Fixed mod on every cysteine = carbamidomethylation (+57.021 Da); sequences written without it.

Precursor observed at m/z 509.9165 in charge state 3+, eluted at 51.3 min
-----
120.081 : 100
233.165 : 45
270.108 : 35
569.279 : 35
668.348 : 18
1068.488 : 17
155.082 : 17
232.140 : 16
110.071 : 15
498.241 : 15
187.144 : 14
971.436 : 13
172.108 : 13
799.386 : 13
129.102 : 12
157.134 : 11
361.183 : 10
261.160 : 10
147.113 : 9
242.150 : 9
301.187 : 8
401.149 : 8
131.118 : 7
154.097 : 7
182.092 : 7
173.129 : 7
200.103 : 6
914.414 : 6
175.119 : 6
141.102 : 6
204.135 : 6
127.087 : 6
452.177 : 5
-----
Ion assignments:
  175.119 y1
  232.140 y2
  361.183 y3
  498.241 y4
  569.279 y5
  668.348 y6
  799.386 y7
  914.414 y8
  971.436 y9
  1068.488 y10
  261.160 b2
  233.165 a2
  127.087 internal-PG-CO
  155.082 internal-PG
  172.108 internal-QA-CO
  200.103 internal-QA
  242.150 internal-LQ
  270.108 internal-PGD
  401.149 internal-PGDM
  110.071 imm H
  120.081 imm F
Putative IDs:
1. FLQAPGDMVAHEGR	99%
Modified residues: none
Calculated monoisotopic mass: 1526.7300 Da
Matched intensity: 81%
Bonds covered: 11 of 13
From protein: Myopalladin (MYPN, Q86TC9)
Precursor neutral mass: 1526.728 Da

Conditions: The material is from Homo sapiens. Experimental condition: clinical group: histologically normal; time: adult; material: heart; extract: basic reversed-phase peptide fractionation; method: basic reversed-phase fractionation, LTQ Orbitrap Elite; fraction: 23. Fragmentation = HCD.